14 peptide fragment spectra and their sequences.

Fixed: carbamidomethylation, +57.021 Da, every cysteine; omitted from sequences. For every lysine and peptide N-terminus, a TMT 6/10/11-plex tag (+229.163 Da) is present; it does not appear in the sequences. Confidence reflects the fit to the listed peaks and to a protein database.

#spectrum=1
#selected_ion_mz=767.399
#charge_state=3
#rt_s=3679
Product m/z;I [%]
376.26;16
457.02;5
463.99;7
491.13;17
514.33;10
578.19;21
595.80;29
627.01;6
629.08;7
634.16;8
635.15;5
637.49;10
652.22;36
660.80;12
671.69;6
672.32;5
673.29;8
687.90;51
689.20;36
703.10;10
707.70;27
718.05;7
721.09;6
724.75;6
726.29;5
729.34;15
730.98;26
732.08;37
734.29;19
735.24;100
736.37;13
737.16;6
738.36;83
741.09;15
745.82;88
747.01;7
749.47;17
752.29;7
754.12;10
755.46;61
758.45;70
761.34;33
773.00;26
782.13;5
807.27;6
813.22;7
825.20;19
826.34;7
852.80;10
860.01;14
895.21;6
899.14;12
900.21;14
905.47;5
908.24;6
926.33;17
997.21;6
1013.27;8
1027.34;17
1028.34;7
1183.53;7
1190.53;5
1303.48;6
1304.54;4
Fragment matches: 376.26 [y1 +K], 491.13 [y2 +D], 578.19 [y3 +S], 825.20 [y5 +SC], 926.33 [y6 +T], 997.21 [y7 +A], 637.49 [y9 2+ +YI], 457.02 [b2 +VQ], 673.29 [b4 +TD], 1027.34 [b8], 514.33 [b8 2+], 1190.53 [b9 +Y], 595.80 [b9 2+], 1303.48 [b10 +I], 652.22 [b10 2+], 687.90 [b11 2+ +A], 905.47 [b15 2+], 807.27 [y5-H2O], 908.24 [y6-H2O], 752.29 [b5-H2O], 729.34 [b12-H2O 2+], 773.00 [b13-H2O 2+], 852.80 [b14-H2O 2+], 738.36 [y4 or b12 2+], 761.34 [prec-H2O 3+], 826.34 [y5 isotope], 1028.34 [b8 isotope], 1304.54 [b10 isotope]
Proposed peptide: VQTDPSGIYIATSCSDK [secure, 99%]
Elemental formula: C93[13C]8H164N22[15N]2O34S
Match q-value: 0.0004

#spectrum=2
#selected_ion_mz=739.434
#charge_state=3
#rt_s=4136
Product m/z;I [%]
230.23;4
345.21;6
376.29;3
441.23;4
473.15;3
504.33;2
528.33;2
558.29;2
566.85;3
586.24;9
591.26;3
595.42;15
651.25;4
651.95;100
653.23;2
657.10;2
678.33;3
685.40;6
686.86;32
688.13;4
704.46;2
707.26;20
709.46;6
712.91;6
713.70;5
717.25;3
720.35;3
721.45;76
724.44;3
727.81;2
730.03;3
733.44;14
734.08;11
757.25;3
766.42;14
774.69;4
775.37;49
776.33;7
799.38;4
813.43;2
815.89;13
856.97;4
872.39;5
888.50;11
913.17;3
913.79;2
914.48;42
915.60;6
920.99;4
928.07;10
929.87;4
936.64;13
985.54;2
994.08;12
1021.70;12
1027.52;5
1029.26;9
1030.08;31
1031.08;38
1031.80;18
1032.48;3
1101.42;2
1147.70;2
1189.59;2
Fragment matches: 376.29 [y1 +K], 504.33 [y2 +Q], 678.33 [y4 +SS], 775.37 [y5 +P], 566.85 [y6 2+ +K], 595.42 [y7 2+ +G], 651.95 [y8 2+ +I], 709.46 [y9 2+ +D], 766.42 [y10 2+ +N], 815.89 [y11 2+ +V], 936.64 [y13 2+ +QL], 345.21 [b1 +D], 473.15 [b2 +Q], 586.24 [b3 +L], 685.40 [b4 +V], 799.38 [b5 +N], 914.48 [b6 +D], 1027.52 [b7 +I], 721.45 [b9 2+ +GK], 813.43 [b11 2+ +PS], 856.97 [b12 2+ +S], 920.99 [b13 2+ +Q], 558.29 [a3], 733.44 [prec-H2O 3+], 776.33 [y5 isotope], 915.60 [b6 isotope]
Proposed peptide: DQLVNDIGKPSSQK [secure, 99%]
Elemental formula: C88[13C]12H169N22[15N]3O30
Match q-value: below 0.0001

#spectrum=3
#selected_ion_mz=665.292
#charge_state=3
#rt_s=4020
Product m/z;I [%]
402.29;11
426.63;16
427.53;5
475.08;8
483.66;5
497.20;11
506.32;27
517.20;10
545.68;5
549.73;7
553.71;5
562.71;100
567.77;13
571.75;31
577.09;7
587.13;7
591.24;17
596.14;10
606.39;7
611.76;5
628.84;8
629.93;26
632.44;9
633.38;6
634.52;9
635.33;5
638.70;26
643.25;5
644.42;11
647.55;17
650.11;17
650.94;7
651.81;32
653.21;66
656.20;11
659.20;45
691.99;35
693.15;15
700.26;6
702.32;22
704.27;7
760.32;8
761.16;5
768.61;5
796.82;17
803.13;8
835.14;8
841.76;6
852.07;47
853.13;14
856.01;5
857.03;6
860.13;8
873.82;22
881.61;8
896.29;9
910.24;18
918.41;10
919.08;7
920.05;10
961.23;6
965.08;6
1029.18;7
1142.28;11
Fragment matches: 475.08 [y4], 691.99 [y6 +GC], 852.07 [y7 +C], 426.63 [y7 2+], 965.08 [y8 +L], 577.09 [y10 2+ +ST], 1029.18 [b7], 1142.28 [b8 +L], 571.75 [b8 2+], 651.81 [b9 2+ +C], 760.32 [b11 2+ +GC], 881.61 [b13 2+ +DQ], 506.32 [b7-H2O 2+], 562.71 [b8-H2O 2+], 910.24 [b14 2+ or b6-H2O], 659.20 [prec-H2O 3+], 693.15 [y6 isotope], 853.13 [y7 isotope]
Proposed peptide: SYTMESTLCGCDQGR [probable, 90%]
Elemental formula: C76[13C]4H129N22[15N]O30S3
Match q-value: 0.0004

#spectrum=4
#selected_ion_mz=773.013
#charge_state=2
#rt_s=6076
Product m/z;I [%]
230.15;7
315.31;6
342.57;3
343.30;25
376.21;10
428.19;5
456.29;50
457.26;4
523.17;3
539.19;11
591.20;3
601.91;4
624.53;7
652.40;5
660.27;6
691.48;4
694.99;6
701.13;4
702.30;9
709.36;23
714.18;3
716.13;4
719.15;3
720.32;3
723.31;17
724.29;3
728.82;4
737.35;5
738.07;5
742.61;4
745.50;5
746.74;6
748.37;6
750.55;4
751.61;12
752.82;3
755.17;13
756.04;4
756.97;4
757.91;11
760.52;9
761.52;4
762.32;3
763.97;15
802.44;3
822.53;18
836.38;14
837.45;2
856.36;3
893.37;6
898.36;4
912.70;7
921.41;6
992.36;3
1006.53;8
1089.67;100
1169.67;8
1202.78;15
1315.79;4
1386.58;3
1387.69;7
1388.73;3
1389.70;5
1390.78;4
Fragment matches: 376.21 [y1 +K], 539.19 [y2 +Y], 652.40 [y3 +L], 709.36 [y4 +G], 822.53 [y5 +L], 921.41 [y6 +V], 1089.67 [y8 +PA], 1202.78 [y9 +L], 601.91 [y9 2+], 343.30 [b1 +L], 456.29 [b2 +L], 624.53 [b4 +PA], 723.31 [b5 +V], 836.38 [b6 +L], 893.37 [b7 +G], 1006.53 [b8 +L], 1169.67 [b9 +Y], 691.48 [y4-H2O], 315.31 [a1], 428.19 [a2], 763.97 [prec-H2O 2+], 457.26 [b2 isotope], 724.29 [b5 isotope], 837.45 [b6 isotope]
Proposed peptide: LLPAVLGLYK [secure, 99%]
Elemental formula: C70[13C]8H131N13[15N]2O16
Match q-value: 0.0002

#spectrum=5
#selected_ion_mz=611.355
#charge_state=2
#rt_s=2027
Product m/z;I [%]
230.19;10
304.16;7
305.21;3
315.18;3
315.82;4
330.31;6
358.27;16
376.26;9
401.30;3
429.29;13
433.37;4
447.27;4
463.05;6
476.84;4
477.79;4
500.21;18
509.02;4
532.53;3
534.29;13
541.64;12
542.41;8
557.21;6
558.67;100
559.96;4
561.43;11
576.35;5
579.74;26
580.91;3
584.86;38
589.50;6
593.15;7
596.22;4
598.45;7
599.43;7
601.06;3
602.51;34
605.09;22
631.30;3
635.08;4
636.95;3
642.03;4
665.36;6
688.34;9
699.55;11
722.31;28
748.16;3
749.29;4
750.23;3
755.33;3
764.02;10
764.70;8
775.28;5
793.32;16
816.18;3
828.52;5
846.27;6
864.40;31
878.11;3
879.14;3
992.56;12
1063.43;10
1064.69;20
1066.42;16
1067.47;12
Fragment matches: 376.26 [y1 +K], 447.27 [y2 +A], 534.29 [y3 +S], 665.36 [y4 +M], 722.31 [y5 +G], 793.32 [y6 +A], 864.40 [y7 +A], 358.27 [b1 +Q], 500.21 [b3 +AA], 557.21 [b4 +G], 688.34 [b5 +M], 775.28 [b6 +S], 330.31 [a1], 401.30 [a2], 429.29 [b2 or y2-H2O], 602.51 [prec-H2O 2+]
Proposed peptide: QAAGMSAK [secure, 99%]
Elemental formula: C46[13C]8H94N12[15N]2O15S
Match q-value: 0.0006

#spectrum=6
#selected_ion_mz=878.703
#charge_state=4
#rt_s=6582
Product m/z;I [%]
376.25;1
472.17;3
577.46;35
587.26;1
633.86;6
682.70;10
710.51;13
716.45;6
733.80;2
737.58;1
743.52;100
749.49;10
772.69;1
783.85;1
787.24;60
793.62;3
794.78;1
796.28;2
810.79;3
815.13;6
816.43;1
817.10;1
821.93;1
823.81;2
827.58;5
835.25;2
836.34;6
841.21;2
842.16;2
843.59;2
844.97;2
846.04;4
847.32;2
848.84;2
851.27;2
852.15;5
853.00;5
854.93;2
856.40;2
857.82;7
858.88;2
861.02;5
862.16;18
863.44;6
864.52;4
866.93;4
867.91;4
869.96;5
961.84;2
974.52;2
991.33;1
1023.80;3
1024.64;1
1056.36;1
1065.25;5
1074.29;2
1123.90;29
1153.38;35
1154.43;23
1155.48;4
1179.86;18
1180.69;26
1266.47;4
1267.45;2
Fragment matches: 1153.38 [y10], 577.46 [y10 2+], 1266.47 [y11 +L], 633.86 [y11 2+], 961.84 [y17 2+], 1023.80 [b16 2+], 1123.90 [b18 2+ +TV], 1179.86 [b19 2+ +L], 1154.43 [y10 isotope], 1267.45 [y11 isotope]
Proposed peptide: DRNDLVSGIDEFLDQVTVLPPGEWDPSIR [probable, 90%]
Elemental formula: C153[13C]4H244N39[15N]O51
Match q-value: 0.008

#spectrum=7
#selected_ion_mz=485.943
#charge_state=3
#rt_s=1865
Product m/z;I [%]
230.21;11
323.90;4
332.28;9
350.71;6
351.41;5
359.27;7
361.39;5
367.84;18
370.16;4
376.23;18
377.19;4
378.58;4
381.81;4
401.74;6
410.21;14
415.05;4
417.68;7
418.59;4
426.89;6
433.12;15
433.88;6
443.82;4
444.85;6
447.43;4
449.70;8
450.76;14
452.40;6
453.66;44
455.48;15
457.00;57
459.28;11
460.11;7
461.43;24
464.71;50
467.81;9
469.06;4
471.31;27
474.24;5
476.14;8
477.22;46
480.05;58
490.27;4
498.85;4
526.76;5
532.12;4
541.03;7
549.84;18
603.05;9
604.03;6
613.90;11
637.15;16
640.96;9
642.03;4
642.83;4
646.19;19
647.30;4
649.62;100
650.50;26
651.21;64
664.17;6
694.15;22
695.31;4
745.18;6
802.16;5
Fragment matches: 376.23 [y1 +K], 477.22 [y2 +T], 637.15 [y3 +C], 694.15 [y4 +G], 332.28 [b3 2+ +RYN], 410.21 [b5 2+ +VG], 490.27 [b6 2+ +C], 459.28 [y2-H2O], 646.19 [b3-NH3], 480.05 [prec-H2O 3+], 377.19 [y1 isotope], 647.30 [b3-NH3 isotope], 695.31 [y4 isotope]
Proposed peptide: RYNVGCTK [secure, 99%]
Elemental formula: C57[13C]8H108N16[15N]2O17S
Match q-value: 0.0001

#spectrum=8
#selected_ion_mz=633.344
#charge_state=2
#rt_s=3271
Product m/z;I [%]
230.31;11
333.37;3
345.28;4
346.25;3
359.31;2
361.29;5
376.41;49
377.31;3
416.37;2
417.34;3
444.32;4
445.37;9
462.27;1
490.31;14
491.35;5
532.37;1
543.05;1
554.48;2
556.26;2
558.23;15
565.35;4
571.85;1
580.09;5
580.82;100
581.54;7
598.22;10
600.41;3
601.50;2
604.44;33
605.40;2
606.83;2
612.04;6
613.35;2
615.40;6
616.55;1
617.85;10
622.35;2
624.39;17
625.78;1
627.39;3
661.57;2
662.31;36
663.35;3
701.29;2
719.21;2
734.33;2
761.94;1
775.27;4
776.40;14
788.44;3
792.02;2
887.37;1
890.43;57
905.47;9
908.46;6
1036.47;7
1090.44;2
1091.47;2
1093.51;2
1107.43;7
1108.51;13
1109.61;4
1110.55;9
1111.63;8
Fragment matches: 376.41 [y1 +K], 491.35 [y2 +D], 604.44 [y3 +I], 776.40 [y5 +GD], 905.47 [y6 +E], 361.29 [b1 +M], 490.31 [b2 +E], 662.31 [b4 +GD], 890.43 [b6 +ID], 444.32 [y6-H2O 2+], 333.37 [a1], 624.39 [prec-H2O 2+], 377.31 [y1 isotope], 605.40 [y3 isotope], 663.35 [b4 isotope]
Proposed peptide: MEGDIDK [secure, 98%]
Elemental formula: C48[13C]8H94N10[15N]2O18S
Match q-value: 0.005

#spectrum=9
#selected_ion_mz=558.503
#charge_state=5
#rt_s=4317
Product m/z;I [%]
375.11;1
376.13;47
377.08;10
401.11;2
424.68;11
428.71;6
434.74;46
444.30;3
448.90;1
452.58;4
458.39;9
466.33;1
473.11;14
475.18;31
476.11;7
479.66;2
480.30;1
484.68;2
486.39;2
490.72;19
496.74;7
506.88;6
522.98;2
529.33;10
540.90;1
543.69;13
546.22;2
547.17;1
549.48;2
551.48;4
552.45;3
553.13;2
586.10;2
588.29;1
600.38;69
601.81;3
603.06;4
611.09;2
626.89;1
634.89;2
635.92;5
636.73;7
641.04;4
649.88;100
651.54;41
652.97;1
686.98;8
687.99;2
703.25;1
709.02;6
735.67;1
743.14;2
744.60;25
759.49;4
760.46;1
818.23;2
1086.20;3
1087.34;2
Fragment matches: 376.13 [y1 +K], 444.30 [y5 2+], 651.54 [y9 2+], 709.02 [y10 2+ +D], 473.11 [y10 3+], 759.49 [y11 2+ +T], 529.33 [b3 +VIS], 543.69 [b8 2+], 686.98 [b11 2+ +DAT], 744.60 [b12 2+ +D], 377.08 [y1 isotope]
Proposed peptide: VISHYAGQDATDPFVAFHINK [secure, 99%]
Elemental formula: C123[13C]8H196N30[15N]2O35
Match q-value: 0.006

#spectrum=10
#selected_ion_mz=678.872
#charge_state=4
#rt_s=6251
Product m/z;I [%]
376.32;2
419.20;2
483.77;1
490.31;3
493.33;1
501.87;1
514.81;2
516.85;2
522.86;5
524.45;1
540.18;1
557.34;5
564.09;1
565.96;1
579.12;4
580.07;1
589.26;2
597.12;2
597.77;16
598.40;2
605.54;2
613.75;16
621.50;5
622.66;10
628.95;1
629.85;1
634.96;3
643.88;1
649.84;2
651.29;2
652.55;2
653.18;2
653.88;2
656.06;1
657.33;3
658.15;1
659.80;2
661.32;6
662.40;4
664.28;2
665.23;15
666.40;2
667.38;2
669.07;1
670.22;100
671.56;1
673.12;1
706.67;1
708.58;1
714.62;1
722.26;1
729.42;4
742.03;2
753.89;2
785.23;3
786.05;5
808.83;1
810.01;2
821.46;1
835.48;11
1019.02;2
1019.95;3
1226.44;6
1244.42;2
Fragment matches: 490.31 [y2 +NK], 522.86 [y7 2+], 597.77 [b8 2+], 1019.02 [b16 2+], 670.22 [b9-H2O 2+ or y10-NH3 2+]
Proposed peptide: EHLIDELDYVLVPAEAWNK [secure, 99%]
Elemental formula: C120[13C]8H196N26[15N]2O36
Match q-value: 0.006

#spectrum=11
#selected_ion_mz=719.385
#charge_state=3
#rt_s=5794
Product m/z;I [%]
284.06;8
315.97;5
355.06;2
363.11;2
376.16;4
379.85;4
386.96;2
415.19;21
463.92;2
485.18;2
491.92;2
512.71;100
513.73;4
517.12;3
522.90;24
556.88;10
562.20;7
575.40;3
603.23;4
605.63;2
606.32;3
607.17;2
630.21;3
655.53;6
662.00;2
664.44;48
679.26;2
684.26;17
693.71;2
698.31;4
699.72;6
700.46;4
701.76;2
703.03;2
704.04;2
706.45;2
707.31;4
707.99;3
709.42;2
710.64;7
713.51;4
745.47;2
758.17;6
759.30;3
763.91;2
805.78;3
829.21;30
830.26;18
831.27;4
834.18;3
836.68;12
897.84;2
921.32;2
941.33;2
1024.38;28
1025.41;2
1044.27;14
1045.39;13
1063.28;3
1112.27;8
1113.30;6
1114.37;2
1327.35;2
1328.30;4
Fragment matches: 491.92 [y4], 834.18 [y7 +LDN], 1044.27 [y9 +PL], 522.90 [y9 2+], 1327.35 [y12 +PGE], 664.44 [y12 2+], 699.72 [y13 2+ +A], 763.91 [y14 2+ +Q], 517.12 [b3 +SVT], 630.21 [b4 +I], 758.17 [b5 +Q], 829.21 [b6 +A], 415.19 [b6 2+], 1112.27 [b9 +PGE], 556.88 [b9 2+], 703.03 [y6-H2O], 759.30 [b5 isotope], 830.26 [b6 isotope], 1113.30 [b9 isotope]
Proposed peptide: SVTIQAPGEPLLDNESTR [secure, 99%]
Elemental formula: C89[13C]4H155N24[15N]O33
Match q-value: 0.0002

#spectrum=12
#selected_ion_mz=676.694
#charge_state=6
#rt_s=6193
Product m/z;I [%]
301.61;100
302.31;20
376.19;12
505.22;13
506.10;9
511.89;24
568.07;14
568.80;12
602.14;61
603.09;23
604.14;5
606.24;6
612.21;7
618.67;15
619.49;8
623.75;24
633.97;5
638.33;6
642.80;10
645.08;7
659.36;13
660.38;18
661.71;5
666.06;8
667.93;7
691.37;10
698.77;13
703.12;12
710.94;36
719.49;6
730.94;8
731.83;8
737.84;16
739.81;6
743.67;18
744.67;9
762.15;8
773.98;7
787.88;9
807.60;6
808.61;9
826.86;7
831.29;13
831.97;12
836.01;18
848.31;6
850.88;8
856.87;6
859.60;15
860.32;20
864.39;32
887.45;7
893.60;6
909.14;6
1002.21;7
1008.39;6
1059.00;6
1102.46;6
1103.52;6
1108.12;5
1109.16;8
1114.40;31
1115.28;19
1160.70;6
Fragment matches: 376.19 [y1 +K], 505.22 [y2 +E], 602.14 [y3 +P], 301.61 [y3 2+], 887.45 [y6 +DGL], 623.75 [y9 2+ +DDE], 606.24 [b3 +CSE], 603.09 [y3 isotope]
Proposed peptide: CSEGVFLLTTTPRPVIVEPLEQLDDEDGLPEK [probable, 90%]
Elemental formula: C174[13C]8H294N40[15N]2O59S
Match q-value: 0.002

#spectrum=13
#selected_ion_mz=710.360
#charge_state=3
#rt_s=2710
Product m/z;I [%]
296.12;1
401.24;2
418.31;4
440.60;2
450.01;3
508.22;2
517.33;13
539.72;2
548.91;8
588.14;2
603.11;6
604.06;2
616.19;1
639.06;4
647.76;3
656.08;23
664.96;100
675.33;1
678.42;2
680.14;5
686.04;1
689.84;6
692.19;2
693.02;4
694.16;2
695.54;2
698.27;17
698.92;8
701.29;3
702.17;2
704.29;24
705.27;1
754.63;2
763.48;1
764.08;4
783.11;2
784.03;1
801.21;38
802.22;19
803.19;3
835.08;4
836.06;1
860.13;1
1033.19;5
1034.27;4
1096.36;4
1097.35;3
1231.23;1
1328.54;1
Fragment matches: 450.01 [y4], 835.08 [y8], 1033.19 [y10 +PT], 517.33 [y10 2+], 1328.54 [y13 +PPT], 664.96 [y13 2+], 603.11 [b5], 801.21 [b7 +PT], 1096.36 [b10 +PPT], 647.76 [b12 2+ +PT], 656.08 [y13-NH3 2+ or y13-H2O 2+], 704.29 [prec-H2O 3+], 604.06 [b5 isotope], 802.22 [b7 isotope], 836.06 [y8 isotope], 1097.35 [b10 isotope]
Proposed peptide: GGASTPTPPTPTPSSNSTSR [probable, 90%]
Elemental formula: C85[13C]4H146N25[15N]O34
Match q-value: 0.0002

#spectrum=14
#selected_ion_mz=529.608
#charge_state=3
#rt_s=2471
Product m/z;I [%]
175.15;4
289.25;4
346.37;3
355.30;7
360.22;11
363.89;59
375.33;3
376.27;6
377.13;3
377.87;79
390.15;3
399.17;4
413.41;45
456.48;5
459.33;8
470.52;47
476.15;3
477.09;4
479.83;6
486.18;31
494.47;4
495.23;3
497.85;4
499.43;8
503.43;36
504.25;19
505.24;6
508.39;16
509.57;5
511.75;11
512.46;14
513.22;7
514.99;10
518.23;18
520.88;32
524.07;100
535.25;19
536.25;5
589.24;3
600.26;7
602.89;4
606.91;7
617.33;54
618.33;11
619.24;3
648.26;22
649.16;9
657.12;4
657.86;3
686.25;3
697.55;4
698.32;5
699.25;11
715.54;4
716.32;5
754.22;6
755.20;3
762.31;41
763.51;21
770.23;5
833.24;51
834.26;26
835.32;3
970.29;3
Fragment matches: 175.15 [y1 +R], 375.33 [y3 +TV], 535.25 [y4 +C], 762.31 [y6 +NL], 833.24 [y7 +A], 390.15 [b1 +C], 617.33 [b3 +NL], 377.87 [b4 2+ +H], 413.41 [b5 2+ +A], 470.52 [b6 2+ +N], 606.91 [b8 2+ +LC], 600.26 [b3-NH3], 589.24 [a3], 486.18 [y8 2+ or b2-H2O], 648.26 [y5 or b9-H2O 2+], 536.25 [y4 isotope], 618.33 [b3 isotope], 834.26 [y7 isotope]
Proposed peptide: CNLHANLCTVR [secure, 99%]
Elemental formula: C62[13C]4H112N21[15N]O19S2
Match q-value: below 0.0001

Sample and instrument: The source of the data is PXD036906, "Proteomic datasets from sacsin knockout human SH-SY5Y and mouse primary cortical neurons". Organism(s): Mus musculus. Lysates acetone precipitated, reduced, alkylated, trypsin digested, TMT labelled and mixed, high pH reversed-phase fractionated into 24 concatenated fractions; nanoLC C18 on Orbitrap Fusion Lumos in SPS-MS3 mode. Proteins were proteolysed with trypsin. Fragmentation by CID. The fragment scans are low resolution (about ±0.5 m/z).